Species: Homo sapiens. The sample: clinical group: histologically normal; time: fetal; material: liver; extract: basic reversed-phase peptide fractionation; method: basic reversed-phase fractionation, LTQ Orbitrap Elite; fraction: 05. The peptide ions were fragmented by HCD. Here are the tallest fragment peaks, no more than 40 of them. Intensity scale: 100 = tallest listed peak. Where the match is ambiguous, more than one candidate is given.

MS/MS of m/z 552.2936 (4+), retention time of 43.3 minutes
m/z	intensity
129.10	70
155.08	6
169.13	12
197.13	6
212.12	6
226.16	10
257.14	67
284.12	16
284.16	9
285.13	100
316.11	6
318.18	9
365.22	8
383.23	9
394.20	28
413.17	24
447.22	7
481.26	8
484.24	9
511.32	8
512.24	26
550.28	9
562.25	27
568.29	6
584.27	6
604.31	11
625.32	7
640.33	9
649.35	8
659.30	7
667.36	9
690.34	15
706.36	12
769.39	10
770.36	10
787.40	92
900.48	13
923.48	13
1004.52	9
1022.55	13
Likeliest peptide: HFPVSVKPGEEVIPKDENGK [99%]
Modified residues: none; Theoretical neutral mass: 2205.1430 Da; Error: +1.0 ppm; Intensity explained: 90%; Stretches of unproven order: H1-F2, P3-V4, P8-E11, N18-K20
Peak annotations:
y1-H2O+: 129.10
PG internal: 155.08
PV-CO internal: 169.13
PV internal: 197.13
KP internal: 226.16
a2+: 257.14
PGE internal: 284.12
PVS internal: 284.16
b2+: 285.13
GEE internal: 316.11
y3+: 318.18
PVSV internal: 383.23
y7++: 394.20
PGEE internal: 413.17
y4+: 447.22
b4+: 481.26
PVSVK internal: 511.32
PGEEV internal: 512.24
b5-H2O+: 550.28
y5+: 562.25
b5+: 568.29
PKDEN internal: 584.27
b11++: 604.31
PGEEVI internal: 625.32
b6-H2O+: 649.35
b6+: 667.36
y6+: 690.34
y13++: 706.36
y7-H2O+: 769.39
y7-NH3+: 770.36
y7+: 787.40
y8+: 900.48